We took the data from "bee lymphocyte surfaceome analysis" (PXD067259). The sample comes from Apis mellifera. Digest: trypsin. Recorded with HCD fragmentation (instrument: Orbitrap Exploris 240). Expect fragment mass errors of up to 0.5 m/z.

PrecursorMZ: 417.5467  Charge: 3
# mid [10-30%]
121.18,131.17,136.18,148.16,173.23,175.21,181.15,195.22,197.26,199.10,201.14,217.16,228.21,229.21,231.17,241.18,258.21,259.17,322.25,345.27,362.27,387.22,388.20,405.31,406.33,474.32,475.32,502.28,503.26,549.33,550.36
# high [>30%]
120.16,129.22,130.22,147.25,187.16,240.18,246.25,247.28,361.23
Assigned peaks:
y1 +K 147.25
y2 +V 246.25
y3 +D 361.23
y4 +L 474.32
b2 +KE 258.21
b3 +F 405.31
y1-H2O 129.22
y2-H2O 228.21
y2-NH3 229.21
b2-H2O 240.18
b3-H2O 387.22
b3-NH3 388.20
b4-NH3 502.28
imm F 120.16
Putative peptide: KEFNEELDVK, probability 0.99
Calculated monoisotopic mass: 1249.6190 Da | Bond coverage: 6 of 9 | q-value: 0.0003 | Protein: Protein disulfide-isomerase (LOC551435, A0A7M7SQD3) | Residues: 212-221 | Species: Apis mellifera | Neutral mass: 1249.618 Da | Residues whose order the peaks leave open: K1-E2, N4-E6